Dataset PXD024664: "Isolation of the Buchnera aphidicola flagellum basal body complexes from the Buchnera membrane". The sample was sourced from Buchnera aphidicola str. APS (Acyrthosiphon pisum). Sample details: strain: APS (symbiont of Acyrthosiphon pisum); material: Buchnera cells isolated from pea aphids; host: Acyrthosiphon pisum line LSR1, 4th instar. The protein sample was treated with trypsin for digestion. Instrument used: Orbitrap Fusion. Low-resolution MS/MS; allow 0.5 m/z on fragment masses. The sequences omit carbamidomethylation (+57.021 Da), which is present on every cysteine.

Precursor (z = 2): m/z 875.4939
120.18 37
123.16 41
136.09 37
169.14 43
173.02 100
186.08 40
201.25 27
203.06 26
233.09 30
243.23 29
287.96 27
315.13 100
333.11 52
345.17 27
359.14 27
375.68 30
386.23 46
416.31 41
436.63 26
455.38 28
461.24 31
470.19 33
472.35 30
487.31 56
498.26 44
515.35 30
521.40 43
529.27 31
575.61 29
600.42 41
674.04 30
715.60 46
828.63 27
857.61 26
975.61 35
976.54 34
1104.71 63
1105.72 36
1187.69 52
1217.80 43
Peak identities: F immonium = 120.18, a2 = 173.02, b2 = 201.25, b3 = 315.13, y3 = 359.14, b4 = 386.23, y4 = 416.31, y5 = 487.31, b5-H2O = 515.35, y6 = 600.42, y7 = 715.60, y8 = 828.63, y9 = 975.61, y10 = 1104.71, y10 isotope = 1105.72, y11 = 1217.80
Peptide matches:
#1 TVNAFIEFIDIAGLVK (near certain)
Theoretical neutral mass: 1748.9713 Da; Share of listed intensity explained: 48%; Bonds covered: 12 of 15; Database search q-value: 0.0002; Neutral mass: 1748.973 Da